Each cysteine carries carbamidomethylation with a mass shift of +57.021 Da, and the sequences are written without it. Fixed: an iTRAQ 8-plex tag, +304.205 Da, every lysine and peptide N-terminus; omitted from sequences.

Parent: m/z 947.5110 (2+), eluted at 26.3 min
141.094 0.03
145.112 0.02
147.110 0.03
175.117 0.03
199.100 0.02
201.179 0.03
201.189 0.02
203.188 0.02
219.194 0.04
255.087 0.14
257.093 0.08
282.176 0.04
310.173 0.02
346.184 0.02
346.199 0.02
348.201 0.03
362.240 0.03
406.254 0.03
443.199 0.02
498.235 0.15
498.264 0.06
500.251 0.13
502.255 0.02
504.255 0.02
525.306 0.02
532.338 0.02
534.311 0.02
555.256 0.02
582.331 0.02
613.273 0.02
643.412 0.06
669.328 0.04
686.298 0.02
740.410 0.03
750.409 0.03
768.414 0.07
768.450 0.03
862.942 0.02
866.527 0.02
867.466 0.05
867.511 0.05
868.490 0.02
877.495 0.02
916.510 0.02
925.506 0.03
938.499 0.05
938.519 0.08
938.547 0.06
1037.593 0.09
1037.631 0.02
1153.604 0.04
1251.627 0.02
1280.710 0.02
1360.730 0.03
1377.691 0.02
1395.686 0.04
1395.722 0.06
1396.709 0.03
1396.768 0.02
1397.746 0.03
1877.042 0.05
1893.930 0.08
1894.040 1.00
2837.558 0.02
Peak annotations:
- 175.117: y1
- 643.412: y5
- 916.510: y8
- 1360.730: y12
- 406.254: b1
- 534.311: b2
- 877.495: b5
- 1251.627: b9
- 938.519: parent-H2O²⁺
- 1894.040: parent
Leading candidate: TQETLTASDLIIER - 90%
Mods: only the fixed ones | Calculated mass: 1893.0362 Da | Precursor error: -15.2 ppm | Explained intensity: 38% | Cleavages seen: 6 of 13 | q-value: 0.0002

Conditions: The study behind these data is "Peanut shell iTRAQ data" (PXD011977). Sample species: Arachis hypogaea. Experimental condition: run type: fraction series; material: shell; extract: high-pH reversed-phase peptide fraction; itraq channels: mixed treatment conditions. Protease used: trypsin. The mass spectrometer used for acquisition was TripleTOF 5600.